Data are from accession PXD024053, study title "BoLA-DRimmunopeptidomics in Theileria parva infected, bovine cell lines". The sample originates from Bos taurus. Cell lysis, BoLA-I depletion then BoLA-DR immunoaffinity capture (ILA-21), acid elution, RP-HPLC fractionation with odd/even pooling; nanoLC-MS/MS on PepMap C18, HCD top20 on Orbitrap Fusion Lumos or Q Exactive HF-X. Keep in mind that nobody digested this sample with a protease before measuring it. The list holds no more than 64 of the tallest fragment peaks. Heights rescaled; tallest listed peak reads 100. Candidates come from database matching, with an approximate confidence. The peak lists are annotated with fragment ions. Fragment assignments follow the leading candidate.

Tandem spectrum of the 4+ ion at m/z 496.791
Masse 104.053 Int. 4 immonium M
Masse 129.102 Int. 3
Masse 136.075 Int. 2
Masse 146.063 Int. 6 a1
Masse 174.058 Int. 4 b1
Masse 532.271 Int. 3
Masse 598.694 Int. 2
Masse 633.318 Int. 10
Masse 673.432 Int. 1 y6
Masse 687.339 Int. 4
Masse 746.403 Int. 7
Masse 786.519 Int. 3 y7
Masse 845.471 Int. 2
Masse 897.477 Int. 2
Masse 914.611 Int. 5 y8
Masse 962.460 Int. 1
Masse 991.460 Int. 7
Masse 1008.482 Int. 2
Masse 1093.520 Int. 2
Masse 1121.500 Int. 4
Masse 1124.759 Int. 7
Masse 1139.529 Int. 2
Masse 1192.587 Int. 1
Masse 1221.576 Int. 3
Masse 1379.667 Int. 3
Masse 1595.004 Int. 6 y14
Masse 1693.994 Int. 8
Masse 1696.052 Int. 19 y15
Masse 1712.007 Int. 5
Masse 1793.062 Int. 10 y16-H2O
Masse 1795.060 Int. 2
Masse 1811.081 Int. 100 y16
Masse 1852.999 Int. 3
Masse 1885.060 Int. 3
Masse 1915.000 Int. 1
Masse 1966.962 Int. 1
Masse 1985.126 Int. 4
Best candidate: [Acetyl]-MDTSRVQPIKLARVTKV
Confidence: 90%
Formula: C86H154N26O25S
Theoretical neutral mass: 1983.1299 Da
Intensity explained: 63%
Bond coverage: 6 of 16
Precursor neutral mass: 1983.135 Da
Stretches of unproven order: S4-I9, A12-V17
Probable second peptide in the scan: QSYLIHEHMVITDRIE, 4+, precursor 496.76. Ions: y4 at 532.271, y5 at 633.318, y6 at 746.403, y7 at 845.471, b8 at 1008.482, b9 at 1139.529, y11 at 1379.667